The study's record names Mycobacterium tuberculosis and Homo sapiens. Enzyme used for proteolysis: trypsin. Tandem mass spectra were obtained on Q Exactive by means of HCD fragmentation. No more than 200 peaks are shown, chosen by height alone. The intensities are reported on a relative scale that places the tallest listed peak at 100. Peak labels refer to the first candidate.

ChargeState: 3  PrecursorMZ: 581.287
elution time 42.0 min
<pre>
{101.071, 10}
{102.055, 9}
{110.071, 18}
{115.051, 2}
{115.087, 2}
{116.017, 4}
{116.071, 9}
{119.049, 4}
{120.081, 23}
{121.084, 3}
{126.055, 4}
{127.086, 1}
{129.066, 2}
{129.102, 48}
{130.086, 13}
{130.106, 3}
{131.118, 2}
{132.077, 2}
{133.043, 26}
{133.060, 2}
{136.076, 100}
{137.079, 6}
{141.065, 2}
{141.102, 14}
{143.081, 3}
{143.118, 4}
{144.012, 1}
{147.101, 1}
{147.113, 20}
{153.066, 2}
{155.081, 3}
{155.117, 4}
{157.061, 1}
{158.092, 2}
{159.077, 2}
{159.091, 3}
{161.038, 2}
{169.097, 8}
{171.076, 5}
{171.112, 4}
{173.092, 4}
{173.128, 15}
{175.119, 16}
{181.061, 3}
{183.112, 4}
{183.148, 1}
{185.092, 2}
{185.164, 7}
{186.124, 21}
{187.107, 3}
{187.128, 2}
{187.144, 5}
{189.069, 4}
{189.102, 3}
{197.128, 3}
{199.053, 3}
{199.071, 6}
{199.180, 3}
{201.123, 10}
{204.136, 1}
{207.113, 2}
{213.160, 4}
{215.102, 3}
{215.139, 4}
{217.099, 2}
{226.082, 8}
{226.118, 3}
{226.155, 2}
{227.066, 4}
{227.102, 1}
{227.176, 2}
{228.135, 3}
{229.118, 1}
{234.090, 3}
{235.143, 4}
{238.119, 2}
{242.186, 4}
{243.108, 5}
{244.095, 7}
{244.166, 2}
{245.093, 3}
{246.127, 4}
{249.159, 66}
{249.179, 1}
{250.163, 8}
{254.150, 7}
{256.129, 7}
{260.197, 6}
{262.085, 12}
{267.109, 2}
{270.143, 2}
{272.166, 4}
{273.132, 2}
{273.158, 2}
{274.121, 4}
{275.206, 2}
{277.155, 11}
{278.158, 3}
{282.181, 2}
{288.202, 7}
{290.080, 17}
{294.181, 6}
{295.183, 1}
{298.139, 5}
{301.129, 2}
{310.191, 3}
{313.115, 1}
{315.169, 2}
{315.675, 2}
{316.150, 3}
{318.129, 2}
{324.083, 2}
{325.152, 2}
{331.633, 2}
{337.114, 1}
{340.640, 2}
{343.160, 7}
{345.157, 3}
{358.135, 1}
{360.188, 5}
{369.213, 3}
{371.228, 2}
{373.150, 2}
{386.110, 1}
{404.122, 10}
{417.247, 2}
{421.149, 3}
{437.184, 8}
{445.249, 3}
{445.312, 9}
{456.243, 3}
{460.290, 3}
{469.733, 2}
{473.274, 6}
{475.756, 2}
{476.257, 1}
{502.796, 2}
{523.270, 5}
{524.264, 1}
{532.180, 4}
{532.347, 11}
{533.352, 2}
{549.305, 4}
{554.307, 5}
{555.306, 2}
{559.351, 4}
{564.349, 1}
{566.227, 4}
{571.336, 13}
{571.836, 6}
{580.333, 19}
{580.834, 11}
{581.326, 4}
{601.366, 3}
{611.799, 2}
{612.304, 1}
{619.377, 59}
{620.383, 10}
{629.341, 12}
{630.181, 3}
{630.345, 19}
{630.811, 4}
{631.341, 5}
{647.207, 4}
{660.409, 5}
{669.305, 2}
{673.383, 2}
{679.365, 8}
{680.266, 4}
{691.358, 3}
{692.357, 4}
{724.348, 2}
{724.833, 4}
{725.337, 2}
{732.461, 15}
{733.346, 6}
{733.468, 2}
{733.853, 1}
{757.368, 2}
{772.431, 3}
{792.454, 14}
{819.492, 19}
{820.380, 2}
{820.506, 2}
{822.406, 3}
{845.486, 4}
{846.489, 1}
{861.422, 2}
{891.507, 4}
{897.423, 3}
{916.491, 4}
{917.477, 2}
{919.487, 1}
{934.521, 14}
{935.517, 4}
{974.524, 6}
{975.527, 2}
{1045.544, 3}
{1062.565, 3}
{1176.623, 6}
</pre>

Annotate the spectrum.
147.113 y1 +K, 260.197 y2 +L, 445.312 y3 +K[+57.0215], 532.347 y4 +S, 619.377 y5 +S, 310.191 y5++, 732.461 y6 +I, 819.492 y7 +S, 934.521 y8 +D, 1176.623 y10 +NQ, 733.346 y12++ +C[+57.0215]E, 277.155 b2 +YI, 437.184 b3 +C[+57.0215], 566.227 b4 +E, 680.266 b5 +N, 129.102 y1-H2O, 130.086 y1-NH3, 242.186 y2-H2O, 601.366 y5-H2O, 1045.544 y9-NH3, 724.348 y12-H2O++, 724.833 y12-NH3++, 249.159 a2, 298.139 DSI-H2O internal, 316.150 DSI internal, 358.135 NQD internal, 360.188 SSK[+57.0215] internal, 386.110 C[+57.0215]EN-H2O internal, 404.122 C[+57.0215]EN internal, 473.274 ISSK[+57.0215] internal, 532.180 C[+57.0215]ENQ internal, 101.071 Imm-Q, 102.055 Imm-E, 133.043 Imm-C(cam), 136.076 Imm-Y, 130.106 y1-H2O isotope, 137.079 Imm-Y isotope, 250.163 a2 isotope, 278.158 b2 isotope, 533.352 y4 isotope, 620.383 y5 isotope, 725.337 y12-NH3++ isotope, 733.468 y6 isotope, 733.853 y12++ isotope, 935.517 y8 isotope

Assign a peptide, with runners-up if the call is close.
YIC[+57.0215]ENQDSISSK[+57.0215]LK
Probability: 90%